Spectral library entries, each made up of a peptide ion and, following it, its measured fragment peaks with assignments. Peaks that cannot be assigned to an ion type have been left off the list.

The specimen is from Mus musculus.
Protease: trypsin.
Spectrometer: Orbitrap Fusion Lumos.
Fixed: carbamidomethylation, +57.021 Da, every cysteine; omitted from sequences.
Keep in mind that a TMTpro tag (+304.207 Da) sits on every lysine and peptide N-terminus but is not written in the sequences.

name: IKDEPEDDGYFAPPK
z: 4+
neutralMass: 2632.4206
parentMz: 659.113
mz_values: [120.080, 136.075, 141.102, 169.097, 199.107, 227.102, 305.214, 342.129, 390.303, 418.298, 451.319, 457.156, 538.833, 548.372, 645.424, 716.461, 850.599, 965.626, 1066.674, 1094.668, 1320.763, 1435.789, 1550.816, 1607.837, 1742.905, 1770.901]
intensity_values: [549, 503, 43, 36, 24, 36, 251, 30, 86, 167, 642, 36, 26, 1000, 528, 27, 54, 281, 80, 467, 91, 85, 217, 340, 104, 30]
annotation: ["imm F", "imm Y", "int AP-28", "int AP", "int EP-28", "int EP", "whole tag", "int DEP", "a(1)", "b(1)", "y(1)", "int PEDD", "b(4)-18(2+)", "y(2)", "y(3)", "y(4)", "b(2)", "b(3)", "a(4)", "b(4)", "b(6)", "b(7)", "b(8)", "b(9)", "a(10)", "b(10)"]
Probability: 0.99